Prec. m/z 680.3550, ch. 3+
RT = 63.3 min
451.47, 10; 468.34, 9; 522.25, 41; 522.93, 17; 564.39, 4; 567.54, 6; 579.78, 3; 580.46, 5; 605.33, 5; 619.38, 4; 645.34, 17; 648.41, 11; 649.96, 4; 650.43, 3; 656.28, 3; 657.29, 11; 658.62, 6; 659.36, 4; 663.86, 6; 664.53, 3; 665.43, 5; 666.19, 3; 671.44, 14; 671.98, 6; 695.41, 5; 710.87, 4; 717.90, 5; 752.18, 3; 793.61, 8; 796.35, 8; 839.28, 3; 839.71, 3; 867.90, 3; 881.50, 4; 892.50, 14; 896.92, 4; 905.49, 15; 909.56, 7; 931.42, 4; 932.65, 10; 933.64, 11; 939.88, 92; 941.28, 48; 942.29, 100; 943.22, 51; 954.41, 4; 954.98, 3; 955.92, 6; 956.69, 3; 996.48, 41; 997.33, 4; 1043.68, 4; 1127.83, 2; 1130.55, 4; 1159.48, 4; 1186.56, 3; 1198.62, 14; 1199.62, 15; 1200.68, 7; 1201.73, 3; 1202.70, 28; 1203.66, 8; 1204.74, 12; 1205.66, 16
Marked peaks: y5 2+ or y9 3+ = 522.25 | y6 2+ = 579.78 | b3 = 605.33 | y8 2+ = 717.90 | b5 = 881.50 | b6 = 996.48 | b6 isotope = 997.33 | y5 = 1043.68 | b7 = 1159.48
Candidate sequences:
1. (tmtpro)-GNEFEDYC(cam)LK(tmtpro)R 90%
Formula: C77[13C]14H141N19[15N]4O27S
Precursor error: -0.4 ppm
Intensity explained: 14%
Precursor neutral mass: 2038.043 Da
Order taken from the database: G1-E3, F4-E5, C8-R11

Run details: Organism: Mus musculus. The sample: material: retina; mixed conditions: nine mouse strains at 4, 12 and 18 months, both sexes, plus pooled carrier channel. Protein cleavage by trypsin. Note that the data were acquired on Orbitrap Eclipse with CID fragmentation. Fragment tolerance: 0.5 m/z.